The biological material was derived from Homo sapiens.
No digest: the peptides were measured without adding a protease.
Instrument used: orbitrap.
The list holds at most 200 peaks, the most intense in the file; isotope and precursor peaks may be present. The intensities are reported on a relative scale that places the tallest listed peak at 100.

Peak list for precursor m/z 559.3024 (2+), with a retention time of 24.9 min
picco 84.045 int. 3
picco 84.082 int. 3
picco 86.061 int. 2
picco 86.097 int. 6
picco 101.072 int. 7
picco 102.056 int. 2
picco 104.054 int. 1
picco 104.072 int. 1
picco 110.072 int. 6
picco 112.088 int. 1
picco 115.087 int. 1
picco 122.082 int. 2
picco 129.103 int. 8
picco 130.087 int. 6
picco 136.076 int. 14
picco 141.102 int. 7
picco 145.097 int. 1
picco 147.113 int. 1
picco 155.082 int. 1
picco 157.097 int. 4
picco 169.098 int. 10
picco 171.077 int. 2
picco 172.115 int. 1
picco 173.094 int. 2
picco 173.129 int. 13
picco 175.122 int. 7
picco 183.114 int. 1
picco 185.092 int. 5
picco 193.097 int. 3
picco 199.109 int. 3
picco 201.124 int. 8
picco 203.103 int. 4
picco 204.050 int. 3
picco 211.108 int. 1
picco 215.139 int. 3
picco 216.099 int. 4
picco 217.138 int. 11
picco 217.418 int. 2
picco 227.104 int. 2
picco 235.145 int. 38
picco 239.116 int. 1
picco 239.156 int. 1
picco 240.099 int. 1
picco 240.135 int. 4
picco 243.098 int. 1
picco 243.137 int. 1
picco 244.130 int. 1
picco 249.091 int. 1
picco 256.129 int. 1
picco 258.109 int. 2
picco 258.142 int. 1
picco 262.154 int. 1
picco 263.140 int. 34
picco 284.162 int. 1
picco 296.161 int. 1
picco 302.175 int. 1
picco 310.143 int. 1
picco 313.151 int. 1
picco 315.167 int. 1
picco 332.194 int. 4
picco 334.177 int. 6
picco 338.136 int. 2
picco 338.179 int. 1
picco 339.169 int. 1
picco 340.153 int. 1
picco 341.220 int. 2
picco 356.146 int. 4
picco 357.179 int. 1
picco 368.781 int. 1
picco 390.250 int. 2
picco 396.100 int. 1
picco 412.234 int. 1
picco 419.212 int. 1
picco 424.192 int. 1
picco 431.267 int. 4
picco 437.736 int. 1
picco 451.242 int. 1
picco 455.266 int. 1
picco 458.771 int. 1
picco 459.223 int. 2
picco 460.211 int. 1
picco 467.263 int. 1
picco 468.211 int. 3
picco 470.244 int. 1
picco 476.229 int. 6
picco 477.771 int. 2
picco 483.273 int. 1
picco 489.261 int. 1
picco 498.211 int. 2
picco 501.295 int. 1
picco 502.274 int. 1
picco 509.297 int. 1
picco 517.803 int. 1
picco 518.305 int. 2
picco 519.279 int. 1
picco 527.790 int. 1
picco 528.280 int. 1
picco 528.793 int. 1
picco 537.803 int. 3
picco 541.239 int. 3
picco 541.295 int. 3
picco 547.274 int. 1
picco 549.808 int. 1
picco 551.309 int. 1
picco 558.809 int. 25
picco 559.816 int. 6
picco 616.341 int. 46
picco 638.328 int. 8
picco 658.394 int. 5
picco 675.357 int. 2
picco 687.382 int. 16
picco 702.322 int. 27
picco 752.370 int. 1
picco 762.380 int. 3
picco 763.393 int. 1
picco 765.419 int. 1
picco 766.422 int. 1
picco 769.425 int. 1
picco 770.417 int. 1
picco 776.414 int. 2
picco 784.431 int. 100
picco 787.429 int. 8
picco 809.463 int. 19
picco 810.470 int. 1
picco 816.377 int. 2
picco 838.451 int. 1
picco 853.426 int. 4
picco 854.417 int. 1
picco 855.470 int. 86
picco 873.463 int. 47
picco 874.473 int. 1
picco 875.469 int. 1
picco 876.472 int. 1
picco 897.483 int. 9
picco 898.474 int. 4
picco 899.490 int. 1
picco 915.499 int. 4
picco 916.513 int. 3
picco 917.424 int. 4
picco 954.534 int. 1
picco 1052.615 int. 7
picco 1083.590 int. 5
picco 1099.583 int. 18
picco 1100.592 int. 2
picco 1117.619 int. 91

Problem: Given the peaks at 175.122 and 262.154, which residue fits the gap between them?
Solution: The residue matching the gap of 87.032 is serine (S), residue mass 87.032.

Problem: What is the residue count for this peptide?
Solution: The peptide has 10 residues.

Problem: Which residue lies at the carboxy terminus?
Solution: Arginine (R)

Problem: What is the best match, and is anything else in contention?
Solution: YVAPAPEKSR (0.99)

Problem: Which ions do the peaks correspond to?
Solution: 175.12 y1, 262.15 y2, 390.25 y3, 616.34 y5, 687.38 y6, 784.43 y7, 855.47 y8, 954.53 y9, 477.77 y9(2+), 263.14 b2, 334.18 b3, 502.27 b5, 838.45 b8-H2O, 235.15 a2, 141.10 AP-CO internal, 169.10 AP internal, 199.11 PE-CO internal, 227.10 PE internal, 240.14 APA internal, 84.05 imm(E-H2O), 84.08 imm(K-NH3), 102.06 imm(E), 112.09 imm(R-NH3), 136.08 imm(Y)